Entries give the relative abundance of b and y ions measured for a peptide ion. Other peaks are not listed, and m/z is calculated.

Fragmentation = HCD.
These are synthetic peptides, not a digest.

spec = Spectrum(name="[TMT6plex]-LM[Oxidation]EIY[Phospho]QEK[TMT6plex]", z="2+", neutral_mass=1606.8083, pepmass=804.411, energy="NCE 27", peak_list={732.416: (100.0, "b4"), 376.276: (55.0, "y1"), 343.254: (45.0, "b1"), 876.407: (23.0, "y4"), 989.491: (22.0, "y5"), 1232.547: (22.0, "b7"), 490.290: (21.0, "b2"), 1265.569: (20.0, "y7"), 619.332: (18.0, "b3"), 505.318: (12.0, "y2"), 633.377: (9.0, "y3"), 1103.505: (7.0, "b6"), 1118.533: (7.0, "y6"), 975.446: (5.0, "b5")})

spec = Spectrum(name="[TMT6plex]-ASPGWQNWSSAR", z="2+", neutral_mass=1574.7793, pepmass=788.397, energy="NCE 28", peak_list={388.239: (100.0, "b2"), 301.207: (82.0, "b1"), 175.119: (45.0, "y1"), 1188.554: (42.0, "y10"), 1275.587: (23.0, "y11"), 856.451: (22.0, "b6"), 728.393: (17.0, "b5"), 970.494: (16.0, "b7"), 542.314: (12.0, "b4"), 848.401: (11.0, "y7"), 420.220: (8.0, "y4"), 606.299: (8.0, "y5"), 594.781: (7.0, "y10++"), 720.342: (7.0, "y6"), 1091.502: (7.0, "y9"), 246.156: (5.0, "y2"), 333.188: (5.0, "y3"), 638.297: (5.0, "y11++"), 1034.480: (4.0, "y8")})

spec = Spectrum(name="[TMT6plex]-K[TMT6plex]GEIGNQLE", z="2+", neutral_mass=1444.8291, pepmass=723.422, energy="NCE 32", peak_list={593.353: (100.0, "b7++"), 529.324: (30.0, "b6++"), 649.895: (29.0, "b8++"), 443.792: (8.0, "b4++"), 472.302: (6.0, "b5++"), 773.492: (6.0, "b3"), 1057.641: (6.0, "b6"), 261.145: (5.0, "y2"), 148.060: (4.0, "y1"), 587.428: (4.0, "b1"), 886.576: (3.0, "b4"), 943.598: (2.0, "b5"), 1185.699: (2.0, "b7")})